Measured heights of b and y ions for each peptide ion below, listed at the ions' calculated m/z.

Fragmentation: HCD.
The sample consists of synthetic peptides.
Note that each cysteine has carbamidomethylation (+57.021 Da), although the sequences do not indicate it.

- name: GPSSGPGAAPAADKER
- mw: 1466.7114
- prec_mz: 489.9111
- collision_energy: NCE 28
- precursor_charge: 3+
m/e | int | label
----- | ----- | -----
155.0815 | 275 | b2
242.1135 | 174 | b3
386.1670 | 71 | b5
393.7089 | 431 | y7^2+
429.2274 | 94 | y8^2+
432.2565 | 78 | y3
483.2198 | 72 | b6
541.7831 | 1000 | y11^2+
570.2938 | 691 | y12^2+
611.2784 | 113 | b8
613.8098 | 431 | y13^2+
618.3206 | 99 | y5
657.3259 | 826 | y14^2+
689.3577 | 129 | y6
786.4105 | 676 | y7
857.4476 | 162 | y8
$$$$

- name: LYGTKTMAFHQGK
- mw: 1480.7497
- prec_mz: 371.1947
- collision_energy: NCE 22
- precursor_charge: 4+
m/e | int | label
----- | ----- | -----
147.1128 | 39 | y1
204.1343 | 19 | y2
235.1295 | 61 | y4^2+
277.1547 | 42 | b2
307.1533 | 20 | y8^3+
308.6637 | 51 | y5^2+
332.1928 | 45 | y3
344.1823 | 51 | y6^2+
349.8517 | 58 | y9^3+
383.5342 | 68 | y10^3+
402.5414 | 988 | y11^3+
409.7025 | 45 | y7^2+
456.8958 | 1000 | y12^3+
460.2263 | 78 | y8^2+
469.2518 | 107 | y4
524.2739 | 84 | y9^2+
574.7977 | 41 | y10^2+
603.3084 | 174 | y11^2+
616.3202 | 64 | y5
687.3573 | 72 | y6
919.4454 | 13 | y8
$$$$

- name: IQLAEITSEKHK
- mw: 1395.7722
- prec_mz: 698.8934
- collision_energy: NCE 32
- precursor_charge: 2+
m/e | int | label
----- | ----- | -----
147.1128 | 156 | y1
242.1499 | 1000 | b2
284.1717 | 174 | y2
355.2340 | 226 | b3
412.2667 | 94 | y3
426.2711 | 50 | b4
555.3137 | 88 | b5
578.3220 | 55 | y10^2+
628.3413 | 112 | y5
729.3890 | 273 | y6
842.4730 | 183 | y7
971.5156 | 229 | y8
1042.5527 | 459 | y9
1155.6368 | 554 | y10
$$$$

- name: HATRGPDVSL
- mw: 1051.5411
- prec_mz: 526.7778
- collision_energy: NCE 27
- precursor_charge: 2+
m/e | int | label
----- | ----- | -----
110.0706 | 443 | immonium H
132.1019 | 98 | y1
209.1033 | 494 | b2
219.1339 | 339 | y2
310.1510 | 19 | b3
310.6668 | 6 | b6^2+
318.2024 | 25 | y3
368.1803 | 992 | b7^2+
417.7145 | 695 | b8^2+
461.2305 | 1000 | b9^2+
466.2521 | 52 | b4
523.2736 | 35 | b5
530.2820 | 18 | y5
587.3035 | 25 | y6
620.3263 | 8 | b6
735.3533 | 276 | b7
743.4046 | 47 | y7
834.4217 | 323 | b8
844.4523 | 657 | y8
915.4894 | 638 | y9
921.4537 | 79 | b9
$$$$

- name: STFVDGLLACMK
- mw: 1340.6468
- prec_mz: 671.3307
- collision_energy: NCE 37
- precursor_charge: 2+
m/e | int | label
----- | ----- | -----
147.1128 | 235 | y1
189.0870 | 358 | b2
278.1533 | 374 | y2
336.1554 | 135 | b3
438.1839 | 983 | y3
509.2210 | 950 | y4
622.3051 | 580 | y5
735.3892 | 131 | y6
792.4106 | 727 | y7
907.4376 | 1000 | y8
1006.5060 | 437 | y9
1153.5745 | 125 | y10
$$$$

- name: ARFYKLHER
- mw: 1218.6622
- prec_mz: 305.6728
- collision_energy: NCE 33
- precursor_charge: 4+
m/e | int | label
----- | ----- | -----
175.1190 | 902 | y1
221.1139 | 480 | y3^2+
228.1455 | 927 | b2
277.6559 | 90 | y4^2+
304.1616 | 693 | y2
341.7034 | 107 | y5^2+
375.2139 | 227 | b3
390.2318 | 23 | b6^2+
423.2350 | 33 | y6^2+
441.2205 | 1000 | y3
496.7693 | 28 | y7^2+
538.2772 | 71 | b4
554.3045 | 886 | y4
666.3722 | 46 | b5
682.3995 | 147 | y5
$$$$

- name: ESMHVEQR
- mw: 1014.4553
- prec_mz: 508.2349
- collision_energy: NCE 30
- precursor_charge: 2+
m/e | int | label
----- | ----- | -----
175.1190 | 321 | y1
303.1775 | 264 | y2
334.6774 | 1000 | y5^2+
400.1976 | 294 | y6^2+
432.2201 | 720 | y3
443.7136 | 188 | y7^2+
531.2885 | 685 | y4
668.3475 | 317 | y5
799.3879 | 194 | y6
$$$$

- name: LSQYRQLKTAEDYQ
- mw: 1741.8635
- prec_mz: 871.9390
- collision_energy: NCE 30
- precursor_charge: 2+
m/e | int | label
----- | ----- | -----
147.0764 | 465 | y1
201.1234 | 62 | b2
310.1397 | 549 | y2
329.1819 | 48 | b3
425.1667 | 76 | y3
492.2453 | 14 | b4
509.2956 | 51 | b8^2+
554.2093 | 74 | y4
559.8195 | 151 | b9^2+
595.3380 | 113 | b10^2+
625.2464 | 94 | y5
648.3464 | 189 | b5
659.8593 | 255 | b11^2+
707.8517 | 24 | y11^2+
717.3728 | 1000 | b12^2+
726.2941 | 125 | y6
771.8810 | 79 | y12^2+
776.4050 | 293 | b6
798.9045 | 427 | b13^2+
815.3970 | 145 | y13^2+
854.3890 | 264 | y7
889.4890 | 656 | b7
967.4731 | 23 | y8
1017.5840 | 653 | b8
1095.5317 | 21 | y9
1118.6317 | 173 | b9
1189.6688 | 172 | b10
1251.6328 | 43 | y10
1318.7114 | 154 | b11
1414.6962 | 43 | y11
1433.7383 | 254 | b12
1542.7546 | 16 | y12
1596.8016 | 49 | b13
$$$$

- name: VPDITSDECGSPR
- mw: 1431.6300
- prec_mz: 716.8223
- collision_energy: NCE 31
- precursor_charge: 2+
m/e | int | label
----- | ----- | -----
175.1190 | 18 | y1
197.1284 | 97 | b2
272.1717 | 86 | y2
312.1554 | 330 | b3
359.2037 | 26 | y3
416.2252 | 63 | y4
425.2395 | 123 | b4
454.1823 | 4 | y8^2+
504.7062 | 19 | y9^2+
526.2871 | 42 | b5
561.2482 | 18 | y10^2+
576.2559 | 95 | y5
613.3192 | 5 | b6
618.7617 | 3 | y11^2+
667.2881 | 1000 | y12^2+
705.2985 | 165 | y6
728.3461 | 22 | b7
820.3254 | 142 | y7
857.3887 | 8 | b8
907.3574 | 401 | y8
1008.4051 | 656 | y9
1017.4194 | 3 | b9
1121.4891 | 186 | y10
1161.4729 | 3 | b11
1236.5161 | 285 | y11
1333.5688 | 68 | y12
$$$$

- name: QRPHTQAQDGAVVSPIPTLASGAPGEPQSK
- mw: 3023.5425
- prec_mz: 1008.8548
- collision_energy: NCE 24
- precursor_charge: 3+
m/e | int | label
----- | ----- | -----
234.1448 | 37 | y2
285.1670 | 97 | b2
459.2562 | 357 | y4
474.2439 | 23 | b8^2+
519.2786 | 29 | b4
531.7574 | 86 | b9^2+
560.2681 | 71 | b10^2+
595.7867 | 496 | b11^2+
645.3203 | 730 | y6
645.3209 | 730 | b12^2+
670.3463 | 755 | y14^2+
694.8551 | 686 | b13^2+
738.3711 | 731 | b14^2+
742.3730 | 690 | y7
748.3849 | 44 | b6
775.4147 | 227 | y16^2+
786.8975 | 180 | b15^2+
813.4101 | 84 | y8
818.9307 | 176 | y17^2+
819.4220 | 200 | b7
843.4395 | 1000 | b16^2+
868.4649 | 22 | y18^2+
870.4316 | 185 | y9
891.9659 | 29 | b17^2+
942.4897 | 81 | b18^2+
947.4806 | 27 | b8
957.4636 | 306 | y10
999.0318 | 136 | b19^2+
1028.5007 | 313 | y11
1034.5503 | 144 | b20^2+
1062.5076 | 88 | b9
1078.0664 | 62 | b21^2+
1106.5771 | 39 | b22^2+
1141.5848 | 80 | y12
1142.0957 | 238 | b23^2+
1190.5662 | 77 | b11
1242.6324 | 63 | y13
1283.6541 | 109 | b26^2+
1289.6345 | 127 | b12
1339.6852 | 995 | y14
1370.6986 | 24 | y28^2+
1388.7029 | 190 | b13
1452.7693 | 39 | y15
1475.7350 | 191 | b14
1549.8220 | 343 | y16
1636.8541 | 219 | y17
1685.8718 | 202 | b16
1735.9225 | 66 | y18
1834.9908 | 22 | y19
$$$$

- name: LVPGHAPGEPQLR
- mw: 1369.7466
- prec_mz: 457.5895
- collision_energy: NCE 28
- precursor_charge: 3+
m/e | int | label
----- | ----- | -----
175.1190 | 30 | y1
213.1598 | 226 | b2
257.1608 | 113 | y4^2+
288.2030 | 15 | y2
398.7192 | 37 | y7^2+
416.2616 | 12 | y3
502.7672 | 124 | y9^2+
513.3143 | 180 | y4
531.2780 | 61 | y10^2+
579.8044 | 1000 | y11^2+
629.3386 | 33 | y12^2+
699.3784 | 30 | y6
796.4312 | 569 | y7
867.4683 | 120 | y8
$$$$

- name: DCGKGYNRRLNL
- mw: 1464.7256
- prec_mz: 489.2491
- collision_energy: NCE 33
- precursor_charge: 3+
m/e | int | label
----- | ----- | -----
132.1019 | 29 | y1
231.0943 | 6 | b4^2+
246.1448 | 7 | y2
276.0649 | 83 | b2
333.0863 | 9 | b3
336.2192 | 2 | y5^2+
393.2407 | 6 | y6^2+
474.7723 | 18 | y7^2+
476.2087 | 3 | b8^2+
503.2831 | 296 | y8^2+
515.3300 | 8 | y4
554.2593 | 6 | b9^2+
567.3306 | 115 | y9^2+
595.8412 | 1000 | y10^2+
610.8013 | 13 | b10^2+
675.8566 | 86 | y11^2+
$$$$

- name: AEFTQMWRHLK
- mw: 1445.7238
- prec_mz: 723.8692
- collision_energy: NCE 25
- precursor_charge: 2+
m/e | int | label
----- | ----- | -----
147.1128 | 124 | y1
201.0870 | 108 | b2
260.1969 | 149 | y2
348.1554 | 62 | b3
397.2558 | 140 | y3
449.2031 | 60 | b4
499.7713 | 47 | y7^2+
525.7449 | 46 | b8^2+
550.2951 | 220 | y8^2+
553.3569 | 156 | y4
577.2617 | 53 | b5
594.2744 | 657 | b9^2+
623.8293 | 756 | y9^2+
650.8164 | 1000 | b10^2+
688.3506 | 100 | y10^2+
708.3021 | 87 | b6
739.4362 | 248 | y5
870.4767 | 225 | y6
998.5353 | 167 | y7
1050.4825 | 196 | b8
1099.5829 | 129 | y8
1187.5415 | 267 | b9
1246.6514 | 74 | y9
1300.6255 | 84 | b10
$$$$